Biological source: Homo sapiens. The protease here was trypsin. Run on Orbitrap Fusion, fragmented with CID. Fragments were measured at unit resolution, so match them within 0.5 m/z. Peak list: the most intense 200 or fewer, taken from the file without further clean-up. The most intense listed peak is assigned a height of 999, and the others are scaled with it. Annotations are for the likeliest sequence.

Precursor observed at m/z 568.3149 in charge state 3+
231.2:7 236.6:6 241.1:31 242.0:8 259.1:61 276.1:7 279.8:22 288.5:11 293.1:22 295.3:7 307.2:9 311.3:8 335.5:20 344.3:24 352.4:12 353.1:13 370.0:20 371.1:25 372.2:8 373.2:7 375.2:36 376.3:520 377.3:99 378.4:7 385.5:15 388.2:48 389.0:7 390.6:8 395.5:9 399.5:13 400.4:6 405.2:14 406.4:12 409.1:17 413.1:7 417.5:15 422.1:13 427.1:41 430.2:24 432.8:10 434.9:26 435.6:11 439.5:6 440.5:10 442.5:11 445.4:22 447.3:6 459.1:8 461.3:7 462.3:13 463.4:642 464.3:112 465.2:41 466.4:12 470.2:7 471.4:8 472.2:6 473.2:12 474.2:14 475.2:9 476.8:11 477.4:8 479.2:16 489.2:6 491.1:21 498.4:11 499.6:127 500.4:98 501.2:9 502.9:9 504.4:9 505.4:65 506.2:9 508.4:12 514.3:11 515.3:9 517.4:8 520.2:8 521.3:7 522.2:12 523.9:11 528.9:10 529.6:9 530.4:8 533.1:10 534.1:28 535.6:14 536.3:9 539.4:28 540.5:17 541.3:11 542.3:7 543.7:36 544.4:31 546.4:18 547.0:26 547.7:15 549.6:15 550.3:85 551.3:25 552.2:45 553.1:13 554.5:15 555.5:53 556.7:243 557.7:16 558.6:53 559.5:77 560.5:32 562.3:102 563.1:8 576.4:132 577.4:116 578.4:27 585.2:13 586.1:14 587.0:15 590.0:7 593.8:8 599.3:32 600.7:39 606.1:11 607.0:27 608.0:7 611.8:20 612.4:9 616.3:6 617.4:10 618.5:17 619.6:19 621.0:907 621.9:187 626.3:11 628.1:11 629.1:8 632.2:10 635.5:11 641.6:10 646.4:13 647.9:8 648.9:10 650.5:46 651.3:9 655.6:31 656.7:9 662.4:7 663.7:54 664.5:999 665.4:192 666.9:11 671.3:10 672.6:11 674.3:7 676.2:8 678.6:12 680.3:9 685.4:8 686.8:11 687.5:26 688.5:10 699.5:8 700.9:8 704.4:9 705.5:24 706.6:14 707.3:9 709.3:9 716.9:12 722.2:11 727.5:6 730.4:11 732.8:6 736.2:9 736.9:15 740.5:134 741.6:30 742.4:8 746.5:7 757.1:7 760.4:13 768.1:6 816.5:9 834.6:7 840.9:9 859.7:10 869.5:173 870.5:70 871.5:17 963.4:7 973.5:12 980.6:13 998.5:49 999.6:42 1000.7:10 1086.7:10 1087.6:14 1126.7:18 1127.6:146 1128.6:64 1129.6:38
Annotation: 376.3 = y1, 463.4 = y2, 576.4 = y3, 705.5 = y4, 740.5 = b4, 869.5 = b5, 998.5 = b6, 499.6 = b6(2+), 1127.6 = b7, 621.0 = b8(2+), 664.5 = b9(2+), 445.4 = y2-H2O, 687.5 = y4-H2O, 562.3 = prec-H2O(3+), 377.3 = y1 isotope, 464.3 = y2 isotope, 688.5 = y4-H2O isotope, 706.6 = y4 isotope, 741.6 = b4 isotope, 870.5 = b5 isotope, 1128.6 = b7 isotope
Match: [+229.1629]-SIFYEEELSK[+229.1629], probability 99%
PTMs: a TMT 6/10/11-plex tag on the N-terminus and a TMT 6/10/11-plex tag on K10
Calculated mass: 1701.9231 Da
Precursor error: -0.1 ppm
Intensity explained: 55%
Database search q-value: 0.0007
Residues whose order the peaks leave open: S1-Y4